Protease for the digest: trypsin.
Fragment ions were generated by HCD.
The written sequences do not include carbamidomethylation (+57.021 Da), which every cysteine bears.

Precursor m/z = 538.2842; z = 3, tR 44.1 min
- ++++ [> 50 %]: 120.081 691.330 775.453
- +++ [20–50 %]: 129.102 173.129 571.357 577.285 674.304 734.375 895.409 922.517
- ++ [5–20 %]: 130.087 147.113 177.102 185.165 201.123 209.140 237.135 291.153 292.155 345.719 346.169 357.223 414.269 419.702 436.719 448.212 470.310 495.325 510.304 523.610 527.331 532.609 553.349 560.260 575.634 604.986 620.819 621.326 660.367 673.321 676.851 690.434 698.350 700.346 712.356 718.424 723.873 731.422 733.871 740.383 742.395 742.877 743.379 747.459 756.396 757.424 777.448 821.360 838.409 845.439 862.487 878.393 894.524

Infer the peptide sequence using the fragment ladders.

The precursor m/z of 538.2842 at charge 3+ translates to a neutral mass of 1611.831 Da.

y ions, from the C-terminus, starting at water plus a proton (19.018):
y1 147.113: +128.095 = K
y? 577.285: +430.172 = a stretch that the mass alone does not identify
y? 691.330: +114.045 = N
y? 838.409: +147.079 = F
Subtract the last y ion from the whole peptide (MH+): 774.43 = a stretch that the mass alone does not identify

The b ions, taken from the N-terminus, build up from a proton (1.007):
b2 201.123: +200.116 = a gap that may be L/I + S, or T + V (this step gives no order)
b3 357.223: +156.100 = R
b4 470.310: +113.087 = L/I
b5 571.357: +101.047 = T
b6 718.424: +147.067 = F
b7 775.453: +57.029 = G
b8 922.517: +147.064 = F

Sequence with mass gaps: [200.116]RLTFGFN[430.172]K. I and L are not distinguished.

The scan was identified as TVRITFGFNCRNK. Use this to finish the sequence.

200.116 = TV (calculated 200.116)
430.172 = C(+57.02)RN (calculated 430.175)
Total: 1611.830 Da calculated, 1611.831 Da from the precursor.

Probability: 99%
Fragment matches: F immonium at 120.081 | y1-H2O+ at 129.102 | y1-NH3+ at 130.087 | y1+ at 147.113 | a2+ at 173.129 | b2+ at 201.123 | y5++ at 346.169 | b3+ at 357.223 | y6++ at 419.702 | y7++ at 448.212 | b4+ at 470.310 | p-NH3+++ at 532.609 | b5-H2O+ at 553.349 | y4-NH3+ at 560.260 | b5+ at 571.357 | y4+ at 577.285 | y5-NH3+ at 674.304 | b11++ at 676.851 | a6+ at 690.434 | y5+ at 691.330 | y11-NH3++ at 698.350 | b6+ at 718.424 | b12++ at 733.871 | y12++ at 756.396 | b7-H2O+ at 757.424 | b7+ at 775.453 | y6-NH3+ at 821.360 | y6+ at 838.409 | y7-NH3+ at 878.393 | a8+ at 894.524 | y7+ at 895.409 | b8+ at 922.517